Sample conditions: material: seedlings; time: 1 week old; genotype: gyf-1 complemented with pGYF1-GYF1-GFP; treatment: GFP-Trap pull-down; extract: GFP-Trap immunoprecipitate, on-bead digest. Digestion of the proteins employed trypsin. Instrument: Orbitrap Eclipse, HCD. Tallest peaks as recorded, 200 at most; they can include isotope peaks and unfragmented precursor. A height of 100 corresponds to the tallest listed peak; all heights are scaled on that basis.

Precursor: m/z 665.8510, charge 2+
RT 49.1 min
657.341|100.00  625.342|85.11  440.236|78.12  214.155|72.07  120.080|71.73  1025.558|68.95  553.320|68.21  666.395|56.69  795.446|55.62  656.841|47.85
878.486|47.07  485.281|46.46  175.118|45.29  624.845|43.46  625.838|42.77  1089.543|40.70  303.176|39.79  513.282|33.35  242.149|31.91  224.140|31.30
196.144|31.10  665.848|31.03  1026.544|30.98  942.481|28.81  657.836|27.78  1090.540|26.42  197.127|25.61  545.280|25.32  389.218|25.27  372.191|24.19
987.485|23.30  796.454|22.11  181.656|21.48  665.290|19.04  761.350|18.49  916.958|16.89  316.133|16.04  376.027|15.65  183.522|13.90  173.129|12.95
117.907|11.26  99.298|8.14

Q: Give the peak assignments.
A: 175.118 -> y1+, 303.176 -> y2+, 440.236 -> y3+, 553.320 -> y4+, 795.446 -> y6+, 942.481 -> y7+, 1089.543 -> y8+, 545.280 -> y8++, 242.149 -> b2+, 389.218 -> b3+, 878.486 -> y7-CH4SO+, 1025.558 -> y8-CH4SO+, 513.282 -> y8-CH4SO++, 224.140 -> b2-H2O+, 372.191 -> b3-NH3+, 761.350 -> b6-NH3+, 214.155 -> a2+, 656.841 -> parent-H2O++, 657.341 -> parent-NH3++, 665.848 -> parent++, 120.080 -> immonium F, 657.836 -> parent-NH3++ 13C, 796.454 -> y6+ 13C, 1090.540 -> y8+ 13C

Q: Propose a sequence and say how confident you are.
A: QLFM[Oxidation]ELLHQR (confidence 0.99)

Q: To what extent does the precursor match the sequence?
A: +0.8 ppm, based on a calculated m/z of 665.8504.

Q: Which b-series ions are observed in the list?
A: b2 and b3.

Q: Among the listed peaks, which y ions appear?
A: y1, y2, y3, y4, y6, y7 and y8.

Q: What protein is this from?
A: GYF domain-containing protein (At1g24300, F4I983), residues 1176 to 1185; number of other genes with the same peptide: 10.